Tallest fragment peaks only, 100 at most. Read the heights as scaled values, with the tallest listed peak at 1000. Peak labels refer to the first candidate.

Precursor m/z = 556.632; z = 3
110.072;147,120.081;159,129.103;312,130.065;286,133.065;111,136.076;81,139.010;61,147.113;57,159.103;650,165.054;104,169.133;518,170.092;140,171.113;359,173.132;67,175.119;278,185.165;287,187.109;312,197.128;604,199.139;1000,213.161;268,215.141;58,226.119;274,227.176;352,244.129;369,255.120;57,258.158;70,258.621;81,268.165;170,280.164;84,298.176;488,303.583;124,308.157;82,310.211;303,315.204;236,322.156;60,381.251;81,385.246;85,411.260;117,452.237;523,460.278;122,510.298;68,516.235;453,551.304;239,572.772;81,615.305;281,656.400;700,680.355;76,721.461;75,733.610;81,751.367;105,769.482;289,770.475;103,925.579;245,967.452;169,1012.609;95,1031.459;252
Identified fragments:
ion	m/z
y1 +R	175.119
y2 +M[Oxidation]	322.156
y4 +GH	516.235
y4++	258.621
y5 +V	615.305
y5++	308.157
y9	1031.459
y10++ +L	572.772
b3 +TPV	298.176
b4 +I	411.260
y2-CH4SO	258.158
y4-CH4SO	452.237
y5-CH4SO	551.304
b3-H2O	280.164
a2	171.113
int. PVI	310.211
imm(H)	110.072
Potential peptides:
* TPVILLTDAEVGHM[Oxidation]R (99%)
Molecular formula: C72H122N20O23S
Theoretical neutral mass: 1666.8712 Da
Bond coverage: 8 of 14
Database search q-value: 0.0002
Source protein: 2-oxoglutarate synthase subunit KorA (PFDSM3638_08905, A0A5C0XQN2)
Measured neutral mass: 1666.874 Da

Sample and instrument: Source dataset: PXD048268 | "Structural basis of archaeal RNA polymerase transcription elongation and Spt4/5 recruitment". This sample is of Pyrococcus furiosus origin. His-tag pulldown on MagneHis beads from lysed cells, acetone precipitation, SDS-PAGE with 23 gel slices, in-gel trypsin digestion, C18 nanoLC, Q Exactive HF DDA Top30; Mascot-merged results per lane. The sample: strain: HisOnly; material: His-tag affinity eluate from cell lysate; genotype: plasmid expressing 6xHis-tag only; treatment: pulldown bait: His-tag only (control); time: 12 hours growth; medium: half-strength SME with yeast extract, peptone, pyruvate; setting: 95 °C, anaerobic. Cleavage enzyme: trypsin. The peptides were measured on Q Exactive HF.